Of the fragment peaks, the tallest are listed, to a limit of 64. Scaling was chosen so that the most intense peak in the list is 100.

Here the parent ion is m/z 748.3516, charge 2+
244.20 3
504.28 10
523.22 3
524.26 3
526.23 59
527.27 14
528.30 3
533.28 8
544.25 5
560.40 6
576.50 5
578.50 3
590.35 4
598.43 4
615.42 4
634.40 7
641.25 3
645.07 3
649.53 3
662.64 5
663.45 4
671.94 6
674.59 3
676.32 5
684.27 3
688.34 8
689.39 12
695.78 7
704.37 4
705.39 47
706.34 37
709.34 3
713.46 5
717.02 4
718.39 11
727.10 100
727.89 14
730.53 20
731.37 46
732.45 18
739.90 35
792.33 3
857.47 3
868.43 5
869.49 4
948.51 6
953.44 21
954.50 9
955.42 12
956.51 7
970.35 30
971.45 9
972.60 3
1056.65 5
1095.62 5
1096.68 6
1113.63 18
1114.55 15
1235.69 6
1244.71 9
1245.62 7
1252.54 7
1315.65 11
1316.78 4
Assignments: 244.20 = y2 +PK, 526.23 = y5 +PAN, 868.43 = y8 +DNI, 955.42 = y9 +S, 1056.65 = y10 +T, 1113.63 = y11 +G, 1244.71 = y12 +M, 1315.65 = y13 +A, 970.35 = b9, 1252.54 = b12 +PAN, 1095.62 = y11-H2O, 523.22 = b5-H2O, 953.44 = b9-NH3, 527.27 = y5 isotope, 954.50 = b9-NH3 isotope, 956.51 = y9 isotope, 971.45 = b9 isotope, 1114.55 = y11 isotope, 1245.62 = y12 isotope, 1316.78 = y13 isotope
Peptide matches:
1. (+43.01)-HAMGTSDNIPANPK, 90%
Modifications: carbamylation on the N-terminus | Molecular formula: C61H98N20O22S | Theoretical neutral mass: 1494.6885 Da | Precursor error: +0.1 ppm | From protein: Probable siderophore-binding lipoprotein YfiY (yfiY, O31567) | Protein positions: 42-55 | Organism: Bacillus subtilis | Order not shown by the fragments: D7-I9, P10-N12, P13-K14

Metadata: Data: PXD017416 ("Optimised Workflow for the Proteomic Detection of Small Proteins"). The sample was prepared from Bacillus subtilis subsp. subtilis str. 168. Conditions of this sample: strain: 168 trp+; material: cells; extract: Lys-C digest; method: LTQ Orbitrap Elite, CID. Fragmentation type: CID. MS2 resolution: low (0.5 m/z tolerance).